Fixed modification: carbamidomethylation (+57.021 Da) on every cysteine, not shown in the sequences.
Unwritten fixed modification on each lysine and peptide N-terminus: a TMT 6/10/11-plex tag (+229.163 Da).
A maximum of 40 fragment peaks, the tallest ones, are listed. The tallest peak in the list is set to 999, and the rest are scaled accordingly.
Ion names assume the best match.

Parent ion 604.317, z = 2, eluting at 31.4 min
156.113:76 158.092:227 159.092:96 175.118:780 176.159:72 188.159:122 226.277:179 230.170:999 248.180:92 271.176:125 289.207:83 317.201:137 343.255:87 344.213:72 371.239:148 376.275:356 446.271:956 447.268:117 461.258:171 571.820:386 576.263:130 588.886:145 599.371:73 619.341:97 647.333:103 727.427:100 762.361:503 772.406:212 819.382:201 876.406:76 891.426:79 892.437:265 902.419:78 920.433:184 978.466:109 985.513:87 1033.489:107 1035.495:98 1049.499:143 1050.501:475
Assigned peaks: 158.092 y1-17, 159.092 Imm-W, 175.118 y1, 230.170 cleaved tag, 271.176 y2-17, 289.207 a1, 317.201 b1, 371.239 y3-18, 446.271 y4, 461.258 b3, 619.341 a4, 647.333 b4, 762.361 b5, 819.382 b6, 891.426 y8, 892.437 a7, 902.419 b7-18, 920.433 b7
First choice: SGSWDGTLR (near certain)
Modifications: only the fixed ones
Elemental formula: C49[13C]4H83N14[15N]O17
Theoretical neutral mass: 1206.6196 Da
Bonds covered: 7 of 8
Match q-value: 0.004
Termini: one end was not made by the enzyme

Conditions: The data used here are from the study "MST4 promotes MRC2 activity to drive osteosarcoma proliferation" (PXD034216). Sample species: Homo sapiens. Recorded for this sample: strain: SaOS-2; material: osteosarcoma cells; tmt mix: MST4 overexpression and empty vector control, three replicates each. Peptides were produced with trypsin as the protease. Instrument = Orbitrap Fusion; fragmentation = HCD.